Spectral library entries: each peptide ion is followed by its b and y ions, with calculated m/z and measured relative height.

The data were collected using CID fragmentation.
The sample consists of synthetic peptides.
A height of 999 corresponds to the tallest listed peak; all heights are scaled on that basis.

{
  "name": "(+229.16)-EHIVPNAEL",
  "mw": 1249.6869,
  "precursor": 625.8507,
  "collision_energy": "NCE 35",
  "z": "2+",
  "ions": {"460.2636": [70, "b6 2+"],"496.2717": [240, "b2"],"543.2773": [689, "y5"],"560.3034": [639, "b8 2+"],"609.3558": [130, "b3"],"642.3457": [70, "y6"],"708.4242": [999, "b4"],"919.5199": [10, "b6"],"990.5570": [30, "b7"]}
}

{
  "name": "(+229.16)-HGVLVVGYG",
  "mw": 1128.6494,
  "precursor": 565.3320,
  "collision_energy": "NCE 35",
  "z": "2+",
  "ions": {"239.1026": [70, "y2"],"296.1241": [70, "y3"],"318.7052": [70, "b4 2+"],"367.2291": [20, "b1"],"368.2394": [320, "b5 2+"],"395.1925": [130, "y4"],"417.7736": [310, "b6 2+"],"446.2843": [999, "b7 2+"],"494.2609": [90, "y5"],"523.3190": [100, "b3"],"527.8160": [629, "b8 2+"],"607.3450": [20, "y6"],"636.4031": [110, "b4"],"735.4715": [360, "b5"],"763.4349": [10, "y8"],"834.5399": [230, "b6"],"891.5613": [180, "b7"]}
}

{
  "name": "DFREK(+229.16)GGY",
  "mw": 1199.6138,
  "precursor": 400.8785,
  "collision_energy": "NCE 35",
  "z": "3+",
  "ions": {"182.0812": [380, "y1"],"239.1026": [140, "y2"],"263.1026": [110, "b2"],"274.6268": [10, "b4 2+"],"296.1241": [110, "y3"],"327.1946": [30, "y4 2+"],"419.2037": [60, "b3"],"453.2558": [849, "b5 2+"],"469.7665": [999, "y6 2+"],"481.7665": [380, "b6 2+"],"510.2772": [959, "b7 2+"],"543.3007": [40, "y7 2+"],"548.2463": [130, "b4"],"653.3820": [10, "y4"]}
}

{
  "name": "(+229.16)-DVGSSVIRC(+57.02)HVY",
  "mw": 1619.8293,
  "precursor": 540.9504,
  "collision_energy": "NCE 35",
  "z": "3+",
  "ions": {"182.0812": [20, "y1"],"281.1496": [50, "y2"],"345.1971": [30, "b1"],"501.2870": [20, "b3"],"522.3060": [40, "b8 2+"],"578.2391": [10, "y4"],"588.3190": [20, "b4"],"589.2928": [30, "y10 2+"],"602.3213": [80, "b9 2+"],"638.8270": [30, "y11 2+"],"670.8508": [999, "b10 2+"],"675.3511": [40, "b5"],"720.3849": [110, "b11 2+"],"734.3403": [30, "y5"],"774.4195": [20, "b6"],"847.4243": [20, "y6"]}
}

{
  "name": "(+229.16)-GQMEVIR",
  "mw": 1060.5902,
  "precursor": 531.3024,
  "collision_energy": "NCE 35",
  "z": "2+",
  "ions": {"175.1190": [371, "y1"],"287.1917": [51, "b1"],"288.2030": [38, "y2"],"324.1809": [13, "y5 2+"],"387.2714": [538, "y3"],"388.2102": [90, "y6 2+"],"415.2502": [115, "b2"],"516.3140": [192, "y4"],"546.2907": [141, "b3"],"647.3545": [192, "y5"],"675.3333": [960, "b4"],"774.4017": [999, "b5"],"775.4131": [359, "y6"],"887.4858": [743, "b6"]}
}

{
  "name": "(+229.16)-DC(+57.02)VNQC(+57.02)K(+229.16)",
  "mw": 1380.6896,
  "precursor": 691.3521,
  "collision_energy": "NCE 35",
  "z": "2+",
  "ions": {"345.1971": [690, "b1"],"376.2757": [628, "y1"],"389.7076": [21, "y4 2+"],"439.2418": [10, "y5 2+"],"505.2278": [711, "b2"],"519.2571": [72, "y6 2+"],"536.3064": [669, "y2"],"604.2962": [505, "b3"],"664.3650": [474, "y3"],"718.3391": [484, "b4"],"778.4079": [999, "y4"],"846.3977": [453, "b5"],"877.4763": [371, "y5"],"1006.4283": [247, "b6"],"1037.5070": [968, "y6"]}
}

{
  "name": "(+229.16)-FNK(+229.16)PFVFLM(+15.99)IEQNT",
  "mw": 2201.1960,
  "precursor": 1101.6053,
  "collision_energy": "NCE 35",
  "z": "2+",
  "ions": {"377.2386": [30, "b1"],"491.2096": [30, "y4"],"604.2937": [30, "y5"],"669.9023": [170, "b7 2+"],"726.4444": [220, "b8 2+"],"751.3291": [20, "y6"],"799.9621": [330, "b9 2+"],"848.5394": [260, "b3"],"856.4681": [300, "y12 2+"],"864.4131": [50, "y7"],"913.4896": [30, "y13 2+"],"921.0255": [470, "b11 2+"],"945.5922": [50, "b4"],"985.0547": [400, "b12 2+"],"1011.4816": [120, "y8"],"1042.0762": [999, "b13 2+"],"1191.7290": [230, "b6"],"1338.7975": [140, "b7"],"1354.6711": [60, "y11"],"1451.8815": [140, "b8"],"1598.9169": [70, "b9"],"1711.9291": [40, "y12"],"1841.0436": [30, "b11"]}
}

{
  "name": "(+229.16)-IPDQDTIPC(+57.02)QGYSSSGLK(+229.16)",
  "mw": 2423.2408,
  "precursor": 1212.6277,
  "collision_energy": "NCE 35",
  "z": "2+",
  "ions": {"343.2543": [20, "b1"],"376.2757": [40, "y1"],"489.3598": [10, "y2"],"546.3813": [20, "y3"],"555.3340": [180, "b3"],"633.4133": [30, "y4"],"720.4453": [40, "y5"],"798.4195": [150, "b5"],"807.4774": [70, "y6"],"899.4672": [130, "b6"],"970.5406": [30, "y7"],"992.9778": [20, "y16 2+"],"1012.5513": [390, "b7"],"1027.5621": [100, "y8"],"1041.5042": [100, "y17 2+"],"1155.6207": [40, "y9"],"1269.6346": [20, "b9"],"1315.6514": [20, "y10"],"1397.6932": [50, "b10"],"1412.7041": [999, "y11"],"1454.7147": [10, "b11"],"1525.7882": [50, "y12"],"1617.7781": [20, "b12"],"1626.8358": [200, "y13"],"1741.8628": [20, "y14"],"1791.8420": [20, "b14"],"1869.9214": [100, "y15"]}
}